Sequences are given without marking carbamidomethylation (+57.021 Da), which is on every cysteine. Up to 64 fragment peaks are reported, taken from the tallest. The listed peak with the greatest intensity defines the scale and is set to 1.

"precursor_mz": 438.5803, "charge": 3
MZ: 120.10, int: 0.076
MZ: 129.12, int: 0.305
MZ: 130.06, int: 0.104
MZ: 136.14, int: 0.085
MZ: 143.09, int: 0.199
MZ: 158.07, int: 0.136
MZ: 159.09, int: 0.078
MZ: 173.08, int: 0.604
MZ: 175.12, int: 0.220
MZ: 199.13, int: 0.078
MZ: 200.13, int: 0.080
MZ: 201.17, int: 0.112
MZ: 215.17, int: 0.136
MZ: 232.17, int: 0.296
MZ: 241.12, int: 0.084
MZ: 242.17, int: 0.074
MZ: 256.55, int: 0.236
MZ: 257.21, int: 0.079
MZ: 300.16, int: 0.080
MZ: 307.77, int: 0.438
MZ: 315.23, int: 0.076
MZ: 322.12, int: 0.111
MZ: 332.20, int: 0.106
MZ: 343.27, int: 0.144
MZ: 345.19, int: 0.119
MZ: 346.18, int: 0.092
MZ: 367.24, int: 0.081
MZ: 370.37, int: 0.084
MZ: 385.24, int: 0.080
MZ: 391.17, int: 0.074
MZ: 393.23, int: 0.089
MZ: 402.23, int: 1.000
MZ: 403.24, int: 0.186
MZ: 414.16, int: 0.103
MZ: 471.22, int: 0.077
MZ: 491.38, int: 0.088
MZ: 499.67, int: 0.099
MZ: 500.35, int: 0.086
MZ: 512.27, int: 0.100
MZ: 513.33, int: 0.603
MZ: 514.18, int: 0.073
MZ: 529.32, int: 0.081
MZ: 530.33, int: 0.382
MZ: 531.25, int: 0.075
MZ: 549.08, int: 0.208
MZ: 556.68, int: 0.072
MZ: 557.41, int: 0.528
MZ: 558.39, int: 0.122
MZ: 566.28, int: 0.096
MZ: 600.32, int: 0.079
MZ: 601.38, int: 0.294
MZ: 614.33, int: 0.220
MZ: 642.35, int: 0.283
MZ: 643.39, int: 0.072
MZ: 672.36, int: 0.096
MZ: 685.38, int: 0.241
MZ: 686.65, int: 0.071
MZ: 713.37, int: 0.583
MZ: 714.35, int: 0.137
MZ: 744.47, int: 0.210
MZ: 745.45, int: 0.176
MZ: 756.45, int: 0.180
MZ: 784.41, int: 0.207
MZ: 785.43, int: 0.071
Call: SIDRGLAAQGLGR
Match probability: 99%
PTMs: none
Monoisotopic mass: 1312.7211 Da
Precursor error: -1.6 ppm
Share of listed intensity explained: 57%
Bond coverage: 9 of 12
Neutral mass: 1312.719 Da
Order taken from the database: S1-I2, D3-G5
Ion assignments:
175.12: y1
232.17: y2
345.19: y3
402.23: y4
530.33: y5
601.38: y6
672.36: y7
557.41: y11^2+
201.17: b2
529.32: b5
642.35: b6
713.37: b7
784.41: b8
158.07: y1-NH3
385.24: y4-NH3
513.33: y5-NH3
173.08: a2 or y3^2+
512.27: b5-NH3 or y5-H2O
614.33: y12^2+ or a6
403.24: y4 13C
514.18: y5-NH3 13C
531.25: y5 13C
643.39: b6 13C
714.35: b7 13C

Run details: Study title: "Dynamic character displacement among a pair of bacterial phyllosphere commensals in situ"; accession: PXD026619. The study covers Rhizobium sp. Leaf68 and Sphingomonas sp. Leaf257. Protease used: trypsin. Tandem mass spectra were obtained on Orbitrap Fusion by means of HCD fragmentation. Low-resolution MS/MS; allow 0.5 m/z on fragment masses.